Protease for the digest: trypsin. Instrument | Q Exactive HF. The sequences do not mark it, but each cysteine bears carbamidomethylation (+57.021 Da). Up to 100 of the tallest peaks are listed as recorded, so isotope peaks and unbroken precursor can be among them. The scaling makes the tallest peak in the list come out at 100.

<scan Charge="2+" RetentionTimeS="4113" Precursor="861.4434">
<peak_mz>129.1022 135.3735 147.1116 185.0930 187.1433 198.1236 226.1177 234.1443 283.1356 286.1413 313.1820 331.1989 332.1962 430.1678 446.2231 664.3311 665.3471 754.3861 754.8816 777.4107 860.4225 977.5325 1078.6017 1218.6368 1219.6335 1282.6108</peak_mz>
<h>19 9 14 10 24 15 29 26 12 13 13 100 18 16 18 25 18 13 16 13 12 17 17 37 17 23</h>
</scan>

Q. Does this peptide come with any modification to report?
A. Yes, modified as follows: oxidation on M6.

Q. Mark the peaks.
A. y1-H2O = 129.1022, y1 = 147.1116, int. PS = 185.0930, a2 = 187.1433, int. PQ-CO = 198.1236, int. PQ = 226.1177, y2 = 234.1443, y3-H2O = 313.1820, y3 = 331.1989, int. LAF = 332.1962, y4 = 446.2231, y6 = 664.3311, y14²⁺ = 754.3861, y14²⁺+i = 754.8816, y7 = 777.4107, y9 = 977.5325, y12-CH4SO = 1218.6368, y12-CH4SO+i = 1219.6335, y12 = 1282.6108

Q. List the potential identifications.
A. TLPQGM(ox)TSLLAFDPSK, 99%

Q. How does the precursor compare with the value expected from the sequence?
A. From the calculated m/z, 861.4426, an error of +1.0 ppm follows.

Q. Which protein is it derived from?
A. DhaL domain-containing protein (SP_0443, A0A0H2UNS2), residues 420 to 435.